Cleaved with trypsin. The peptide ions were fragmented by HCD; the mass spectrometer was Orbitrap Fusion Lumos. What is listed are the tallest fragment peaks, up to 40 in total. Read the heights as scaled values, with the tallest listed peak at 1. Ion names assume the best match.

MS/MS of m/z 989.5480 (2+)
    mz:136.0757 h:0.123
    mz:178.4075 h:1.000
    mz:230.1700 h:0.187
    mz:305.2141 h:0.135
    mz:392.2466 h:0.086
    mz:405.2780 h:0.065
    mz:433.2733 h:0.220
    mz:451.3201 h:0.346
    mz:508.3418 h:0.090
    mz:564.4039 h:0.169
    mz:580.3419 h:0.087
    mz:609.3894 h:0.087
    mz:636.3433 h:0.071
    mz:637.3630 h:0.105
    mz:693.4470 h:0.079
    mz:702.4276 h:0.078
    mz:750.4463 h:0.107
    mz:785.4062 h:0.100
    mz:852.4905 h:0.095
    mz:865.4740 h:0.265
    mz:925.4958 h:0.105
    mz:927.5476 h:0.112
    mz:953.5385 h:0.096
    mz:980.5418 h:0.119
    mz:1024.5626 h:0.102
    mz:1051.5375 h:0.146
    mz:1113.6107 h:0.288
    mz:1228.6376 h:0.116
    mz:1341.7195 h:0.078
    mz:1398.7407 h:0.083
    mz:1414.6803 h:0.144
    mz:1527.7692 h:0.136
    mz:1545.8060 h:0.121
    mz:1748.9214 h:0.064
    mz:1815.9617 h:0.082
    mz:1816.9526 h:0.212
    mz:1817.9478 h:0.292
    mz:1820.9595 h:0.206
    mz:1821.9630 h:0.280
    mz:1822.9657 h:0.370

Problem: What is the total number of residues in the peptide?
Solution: It has 12 residues.

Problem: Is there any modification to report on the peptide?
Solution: Yes, the peptide carries a TMTpro tag on the N-terminus and a TMTpro tag on K12.

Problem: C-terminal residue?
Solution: That is lysine (K).

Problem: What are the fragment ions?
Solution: 451.32 is y1; 564.40 is y2; 693.45 is y3; 927.55 is y5; 1113.61 is y7; 1228.64 is y8; 1341.72 is y9; 1398.74 is y10; 1545.81 is y11; 433.27 is b1; 580.34 is b2; 637.36 is b3; 750.45 is b4; 865.47 is b5; 1051.54 is b7; 1414.68 is b10; 1527.77 is b11; 405.28 is a1; 980.54 is precursor-H2O++; 305.21 is intact tag

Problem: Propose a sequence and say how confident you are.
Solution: [TMTpro]-QFGIDGESFELK[TMTpro]
Estimated probability: 90%

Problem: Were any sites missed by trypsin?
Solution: None were missed.